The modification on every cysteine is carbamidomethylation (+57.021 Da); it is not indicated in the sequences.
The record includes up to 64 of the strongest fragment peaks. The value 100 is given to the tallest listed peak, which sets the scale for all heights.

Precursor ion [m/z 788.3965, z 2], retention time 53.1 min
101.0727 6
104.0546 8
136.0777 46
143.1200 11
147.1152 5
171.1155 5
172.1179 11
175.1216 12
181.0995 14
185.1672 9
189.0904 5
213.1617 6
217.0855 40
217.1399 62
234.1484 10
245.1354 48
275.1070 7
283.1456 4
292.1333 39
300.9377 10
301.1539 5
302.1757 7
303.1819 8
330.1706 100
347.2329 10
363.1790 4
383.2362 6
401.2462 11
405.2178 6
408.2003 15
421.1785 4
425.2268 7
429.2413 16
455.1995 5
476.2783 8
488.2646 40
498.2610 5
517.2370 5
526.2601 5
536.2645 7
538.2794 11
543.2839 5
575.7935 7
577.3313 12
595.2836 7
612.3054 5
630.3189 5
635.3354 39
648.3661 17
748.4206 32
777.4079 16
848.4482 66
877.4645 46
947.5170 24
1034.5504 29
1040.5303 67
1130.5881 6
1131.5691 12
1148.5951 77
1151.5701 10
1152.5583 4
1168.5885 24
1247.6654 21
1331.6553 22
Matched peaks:
ion	m/z
imm(Q)	101.07
imm(M)	104.05
imm(Y)	136.08
y1	175.12
a2	217.14
b2	245.14
internal YQ	292.13
y2	303.18
internal LYQ	405.22
b3	408.20
internal QYE	421.18
internal YQY	455.20
y4	488.26
b4	536.26
y9-18^2	575.79
y5	635.34
y6	748.42
y7	877.46
y8	1040.53
y9-17	1151.57
y9	1168.59
y10	1331.66
Best candidate: MLYQYELFGQQR
How sure: 0.99
Monoisotopic mass: 1574.7551 Da
Error: +14.8 ppm
Explained intensity: 46%
Backbone bonds with an ion: 9 of 11
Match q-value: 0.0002
Observed mass: 1574.778 Da
Looks chimeric with: TDLVNSVAEATELSK (2+), giving y1 147.12, b2 217.09, y2 234.15, b3 330.17, y3 347.23, b4 429.24, y4 476.28, b5 543.28, y5 577.33, b6 630.32, y6 648.37, y7 777.41, y8 848.45, y9 947.52, y10 1034.55, y11 1148.60, y12 1247.67

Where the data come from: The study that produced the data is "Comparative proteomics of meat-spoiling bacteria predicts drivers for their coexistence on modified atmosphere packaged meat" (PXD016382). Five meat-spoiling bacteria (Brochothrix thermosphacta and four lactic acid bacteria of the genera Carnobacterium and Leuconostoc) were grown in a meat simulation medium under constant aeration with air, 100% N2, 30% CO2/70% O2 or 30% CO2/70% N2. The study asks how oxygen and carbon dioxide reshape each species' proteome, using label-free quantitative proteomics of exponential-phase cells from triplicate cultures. The sample: material: bacterial cells; medium: meat simulation medium; time: exponential growth phase. The digesting enzyme was trypsin. The peptide ions were fragmented by HCD; the mass spectrometer was Q Exactive HF-X.